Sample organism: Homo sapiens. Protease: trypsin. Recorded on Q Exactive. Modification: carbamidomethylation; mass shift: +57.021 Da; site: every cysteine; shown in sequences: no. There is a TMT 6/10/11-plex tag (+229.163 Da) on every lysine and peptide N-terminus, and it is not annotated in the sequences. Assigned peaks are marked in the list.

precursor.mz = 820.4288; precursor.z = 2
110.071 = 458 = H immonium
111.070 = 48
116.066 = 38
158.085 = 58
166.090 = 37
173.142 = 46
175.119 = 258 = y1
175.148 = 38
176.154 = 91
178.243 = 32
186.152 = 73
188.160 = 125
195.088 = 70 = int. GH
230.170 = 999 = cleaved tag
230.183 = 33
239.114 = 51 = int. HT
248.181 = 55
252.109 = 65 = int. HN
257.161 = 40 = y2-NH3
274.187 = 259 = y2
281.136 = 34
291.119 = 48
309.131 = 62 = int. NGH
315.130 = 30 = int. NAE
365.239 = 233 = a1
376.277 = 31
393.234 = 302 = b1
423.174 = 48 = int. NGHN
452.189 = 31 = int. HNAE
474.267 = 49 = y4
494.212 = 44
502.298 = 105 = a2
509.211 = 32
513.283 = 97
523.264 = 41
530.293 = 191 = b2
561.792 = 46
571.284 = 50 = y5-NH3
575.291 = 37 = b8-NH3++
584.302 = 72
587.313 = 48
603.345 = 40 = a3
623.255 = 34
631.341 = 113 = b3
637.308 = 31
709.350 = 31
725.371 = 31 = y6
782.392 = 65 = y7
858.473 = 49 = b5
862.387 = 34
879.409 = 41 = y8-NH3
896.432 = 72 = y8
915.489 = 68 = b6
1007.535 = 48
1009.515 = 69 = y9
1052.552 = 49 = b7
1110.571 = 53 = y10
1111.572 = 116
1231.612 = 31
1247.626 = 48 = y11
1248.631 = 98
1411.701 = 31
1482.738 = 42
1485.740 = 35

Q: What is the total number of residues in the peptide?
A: Its length is 12 residues.

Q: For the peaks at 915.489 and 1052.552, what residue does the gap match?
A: The spacing comes out at 137.063. That corresponds to histidine (H), residue mass 137.059.

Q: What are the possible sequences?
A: YHTINGHNAEVR, 99%

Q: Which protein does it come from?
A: Heterogeneous nuclear ribonucleoproteins A2/B1 (HNRNPA2B1, P22626), residues 174 to 185.

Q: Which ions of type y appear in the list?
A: y1, y2, y4, y6, y7, y8, y9, y10 and y11.

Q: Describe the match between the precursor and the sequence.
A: Against the calculated m/z of 820.4287, the error is +0.1 ppm.